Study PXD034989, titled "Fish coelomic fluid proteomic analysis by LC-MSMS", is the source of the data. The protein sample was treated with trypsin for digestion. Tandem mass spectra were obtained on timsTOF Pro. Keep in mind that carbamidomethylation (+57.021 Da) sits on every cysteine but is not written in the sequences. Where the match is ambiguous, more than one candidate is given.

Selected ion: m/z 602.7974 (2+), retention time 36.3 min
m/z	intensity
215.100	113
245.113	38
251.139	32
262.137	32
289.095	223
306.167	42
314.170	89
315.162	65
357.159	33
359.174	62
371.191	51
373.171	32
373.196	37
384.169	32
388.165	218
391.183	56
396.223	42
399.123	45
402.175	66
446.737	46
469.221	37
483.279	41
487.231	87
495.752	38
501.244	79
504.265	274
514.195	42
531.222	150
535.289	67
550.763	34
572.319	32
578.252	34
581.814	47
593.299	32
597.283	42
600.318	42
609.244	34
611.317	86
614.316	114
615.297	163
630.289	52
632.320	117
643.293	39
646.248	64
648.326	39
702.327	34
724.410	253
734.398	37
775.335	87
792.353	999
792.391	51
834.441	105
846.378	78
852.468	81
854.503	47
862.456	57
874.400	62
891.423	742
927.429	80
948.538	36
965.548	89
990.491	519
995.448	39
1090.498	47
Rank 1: DVVVCQIEDK
Conf.: 99%
Other contenders: none
Chemical formula: C50H85N13O19S | Calculated mass: 1203.5805 Da | Mass error: -0.2 ppm | Explained intensity: 65% | Bonds covered: 7 of 9 | Precursor neutral mass: 1203.580 Da | Residues the ladder does not order: D1-V2, D9-K10
Peak annotations: y6 792.353; y7 891.423; y8 990.491; y4 504.265; internal CQ 289.095; y6-NH3²⁺ 388.165; y5-NH3 615.297; internal CQIE 531.222; y5 632.320; y5-H2O 614.316; b2 215.100; b3 314.170; y6-NH3 775.335; y4-NH3 487.231; internal VVC 359.174; y7-NH3 874.400; y3 391.183; internal QIE 371.191; y2-NH3 245.113; y8²⁺ 495.752; y2 262.137; y3-H2O 373.171